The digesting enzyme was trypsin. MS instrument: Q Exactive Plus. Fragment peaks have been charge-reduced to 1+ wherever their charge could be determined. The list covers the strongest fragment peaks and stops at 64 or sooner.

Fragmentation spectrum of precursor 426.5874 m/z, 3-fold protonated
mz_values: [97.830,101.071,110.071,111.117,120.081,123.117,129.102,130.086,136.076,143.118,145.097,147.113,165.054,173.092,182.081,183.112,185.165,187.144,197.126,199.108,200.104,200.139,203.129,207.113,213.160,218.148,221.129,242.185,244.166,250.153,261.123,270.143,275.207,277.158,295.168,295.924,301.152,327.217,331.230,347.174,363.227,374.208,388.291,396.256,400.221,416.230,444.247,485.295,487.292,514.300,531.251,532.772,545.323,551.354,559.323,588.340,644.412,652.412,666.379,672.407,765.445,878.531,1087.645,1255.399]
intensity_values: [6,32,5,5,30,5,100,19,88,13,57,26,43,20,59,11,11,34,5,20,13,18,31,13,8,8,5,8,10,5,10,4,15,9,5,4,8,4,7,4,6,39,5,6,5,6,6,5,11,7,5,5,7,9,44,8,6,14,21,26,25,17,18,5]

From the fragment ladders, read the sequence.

Converting the precursor at m/z 426.5874 (3+) to neutral mass gives 1276.740 Da.

y series (read from the C-terminus; start 19.018, water plus a proton):
y1 147.113: +128.095 = K
y2 275.207: +128.094 = K
y3 388.291: +113.084 = L/I
y4 551.354: +163.063 = Y
y5 666.379: +115.025 = D
y6 765.445: +99.066 = V
y7 878.531: +113.086 = L/I
Gap from the last y ion to MH+: 399.22 = a gap, not read here

b ions read from the N-terminal end; the starting point is a proton (1.007):
b2 173.092: +172.085 = maybe A + T; order not shown
b3 301.152: +128.060 = Q
b4 400.221: +99.069 = V

That gives (172.085 Da)QVLVDYLKK; these steps do not settle the rest. L stands for leucine or isoleucine, which have the same mass.

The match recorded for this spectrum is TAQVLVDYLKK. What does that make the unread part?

172.085 Da is TA, whose residues add up to 172.085.
Peptide mass: 1276.739 Da (calculated).

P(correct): 99%
Labelled peaks: [(101.071, "imm Q"), (129.102, "y1-H2O"), (130.086, "y1-NH3"), (136.076, "imm Y"), (145.097, "a2"), (147.113, "y1"), (173.092, "b2"), (275.207, "y2"), (301.152, "b3"), (388.291, "y3"), (400.221, "b4"), (551.354, "y4"), (666.379, "y5"), (765.445, "y6"), (878.531, "y7"), (1087.645, "y9-H2O")]